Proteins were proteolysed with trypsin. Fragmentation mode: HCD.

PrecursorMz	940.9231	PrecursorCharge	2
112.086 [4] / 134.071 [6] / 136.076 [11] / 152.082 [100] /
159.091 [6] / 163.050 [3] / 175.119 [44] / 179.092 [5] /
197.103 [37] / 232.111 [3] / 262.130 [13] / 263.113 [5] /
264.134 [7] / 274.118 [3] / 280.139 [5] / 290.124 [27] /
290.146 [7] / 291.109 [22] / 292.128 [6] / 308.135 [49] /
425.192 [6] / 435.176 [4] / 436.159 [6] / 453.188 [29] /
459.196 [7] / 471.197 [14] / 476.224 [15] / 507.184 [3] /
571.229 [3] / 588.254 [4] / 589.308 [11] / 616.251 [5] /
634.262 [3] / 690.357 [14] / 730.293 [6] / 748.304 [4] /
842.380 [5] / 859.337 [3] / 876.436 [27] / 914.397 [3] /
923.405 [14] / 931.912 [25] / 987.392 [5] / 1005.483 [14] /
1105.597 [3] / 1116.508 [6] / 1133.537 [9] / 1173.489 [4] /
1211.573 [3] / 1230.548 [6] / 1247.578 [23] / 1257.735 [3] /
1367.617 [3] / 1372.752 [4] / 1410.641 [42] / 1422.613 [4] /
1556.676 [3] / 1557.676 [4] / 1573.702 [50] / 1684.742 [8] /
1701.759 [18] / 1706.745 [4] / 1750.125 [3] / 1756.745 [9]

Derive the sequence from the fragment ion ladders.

The precursor appears at m/z 940.9231 with charge 2+; its neutral mass is 1879.832 Da.

The y series goes from the C-terminus, and its starting value is water plus a proton (19.018):
y1 175.119: +156.101 = R
y2 290.146: +115.027 = D
y3 476.224: +186.078 = W
y4 589.308: +113.084 = L/I
y5 690.357: +101.049 = T
y6 876.436: +186.079 = W
y7 1005.483: +129.047 = E
y8 1133.537: +128.054 = Q
y9 1247.578: +114.041 = N
y10 1410.641: +163.063 = Y
y11 1573.702: +163.061 = Y
y12 1701.759: +128.057 = Q
Whole peptide (MH+) minus the last y ion: 179.08 = H with the terminal +42.01

Beginning at a proton (1.007), read the b ions from the N-terminus:
b 308.135: +307.128 = a gap of unknown composition
b 471.197: +163.062 = Y
b 634.262: +163.065 = Y
b 748.304: +114.042 = N

The matching sequence is [Acetyl]-HQYYNQEWTLWDR, which has a calculated mass of 1879.828 Da. The ladders do not distinguish L from I.

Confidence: firm
Peak annotations: 175.119 y1+, 290.146 y2+, 476.224 y3+, 589.308 y4+, 690.357 y5+, 876.436 y6+, 1005.483 y7+, 1133.537 y8+, 1247.578 y9+, 1410.641 y10+, 1573.702 y11+, 1701.759 y12+, 308.135 b2+, 471.197 b3+, 634.262 b4+, 748.304 b5+, 459.196 y3-NH3+, 1116.508 y8-NH3+, 1230.548 y9-NH3+, 1556.676 y11-NH3+, 1684.742 y12-NH3+, 842.380 y12-H2O++, 290.124 b2-H2O+, 291.109 b2-NH3+, 453.188 b3-H2O+, 616.251 b4-H2O+, 730.293 b5-H2O+, 859.337 b6-NH3+, 987.392 b7-H2O+, 152.082 a1+, 280.139 a2+, 931.912 precursor-H2O++, 264.134 int. QY-CO, 292.128 int. QY, 112.086 immonium R-NH3, 136.076 immonium Y, 159.091 immonium W, 1557.676 y11-NH3+ isotope